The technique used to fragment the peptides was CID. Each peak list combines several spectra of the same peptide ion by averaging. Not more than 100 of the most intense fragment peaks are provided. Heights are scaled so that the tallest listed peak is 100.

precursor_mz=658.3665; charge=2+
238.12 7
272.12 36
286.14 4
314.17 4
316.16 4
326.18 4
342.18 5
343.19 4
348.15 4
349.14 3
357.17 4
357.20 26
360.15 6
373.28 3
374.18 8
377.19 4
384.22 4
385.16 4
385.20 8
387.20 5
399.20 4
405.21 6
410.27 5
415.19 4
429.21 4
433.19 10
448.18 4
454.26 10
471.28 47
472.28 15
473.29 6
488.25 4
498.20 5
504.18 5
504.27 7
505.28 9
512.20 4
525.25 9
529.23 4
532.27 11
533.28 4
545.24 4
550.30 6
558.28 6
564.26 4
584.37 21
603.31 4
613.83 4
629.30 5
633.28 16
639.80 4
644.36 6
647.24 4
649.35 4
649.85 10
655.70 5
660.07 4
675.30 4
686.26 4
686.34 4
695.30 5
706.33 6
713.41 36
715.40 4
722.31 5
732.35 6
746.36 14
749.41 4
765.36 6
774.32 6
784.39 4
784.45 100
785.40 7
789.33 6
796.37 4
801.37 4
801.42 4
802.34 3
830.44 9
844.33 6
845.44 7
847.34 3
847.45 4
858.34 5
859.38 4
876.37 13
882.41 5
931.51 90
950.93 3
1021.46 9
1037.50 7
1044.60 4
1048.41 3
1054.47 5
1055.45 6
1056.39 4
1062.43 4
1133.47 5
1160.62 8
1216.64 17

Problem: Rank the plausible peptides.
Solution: VGDIFAELPNLK
Match probability: 0.99

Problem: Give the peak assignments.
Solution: 272.12 (b3), 286.14 (internal GDI), 314.17 (internal AEL), 348.15 (internal FAE), 357.20 (y6 2+), 384.22 (y7-NH3 2+), 385.20 (b4), 454.26 (y4-NH3), 471.28 (y4), 472.28 (y4 13C), 504.27 (a5), 532.27 (b5), 584.37 (y5), 603.31 (b6), 649.35 (p-H2O 2+), 649.85 (p-NH3 2+), 713.41 (y6), 732.35 (b7), 784.45 (y7), 845.44 (b8), 931.51 (y8), 1044.60 (y9), 1216.64 (y11)

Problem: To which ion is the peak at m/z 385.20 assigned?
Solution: m/z 385.20 is b4: the first 4 residues (VGDI), charge 1+.

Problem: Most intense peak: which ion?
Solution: You are looking at y7 at m/z 784.45, which corresponds to the last 7 residues (AELPNLK), charge 1+.

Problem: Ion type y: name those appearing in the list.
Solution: y4, y5, y6, y7, y8, y9 and y11.

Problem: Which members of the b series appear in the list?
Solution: b3, b4, b5, b6, b7 and b8.